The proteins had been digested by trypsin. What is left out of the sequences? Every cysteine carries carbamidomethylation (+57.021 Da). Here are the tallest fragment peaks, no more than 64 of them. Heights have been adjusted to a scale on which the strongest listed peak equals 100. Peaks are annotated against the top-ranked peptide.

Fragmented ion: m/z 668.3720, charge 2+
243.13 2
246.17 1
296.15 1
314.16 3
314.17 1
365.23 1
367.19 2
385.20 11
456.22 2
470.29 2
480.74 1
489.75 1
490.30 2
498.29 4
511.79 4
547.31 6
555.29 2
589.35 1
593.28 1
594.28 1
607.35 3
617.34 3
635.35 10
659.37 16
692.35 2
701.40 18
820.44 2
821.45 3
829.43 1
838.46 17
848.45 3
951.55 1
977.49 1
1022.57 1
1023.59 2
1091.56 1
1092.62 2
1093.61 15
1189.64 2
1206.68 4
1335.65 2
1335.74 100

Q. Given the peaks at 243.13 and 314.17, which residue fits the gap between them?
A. The difference is 71.04, which corresponds to alanine (A), residue mass 71.04.

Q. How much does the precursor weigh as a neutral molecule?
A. 1334.729 Da, the result of (m/z minus 1.00728) times 2.

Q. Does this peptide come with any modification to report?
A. No.

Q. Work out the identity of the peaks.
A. 243.13: b2, 296.15: b3-H2O, 314.17: b3, 367.19: b4-H2O, 385.20: b4, 456.22: int(PNMI), 470.29: a5, 480.74: b9-NH3++, 490.30: y4, 498.29: b5, 511.79: y9++, 547.31: y10++, 555.29: int(PNMIV), 607.35: a6, 617.34: b6-H2O, 635.35: b6, 659.37: parent-H2O++, 701.40: y6, 821.45: y7-NH3, 829.43: b8-NH3, 838.46: y7, 951.55: y8, 977.49: b9, 1022.57: y9, 1093.61: y10, 1189.64: b11, 1206.68: y11, 1335.74: parent

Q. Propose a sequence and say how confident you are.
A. EIAAIHPNMIVK
Posterior probability: 99%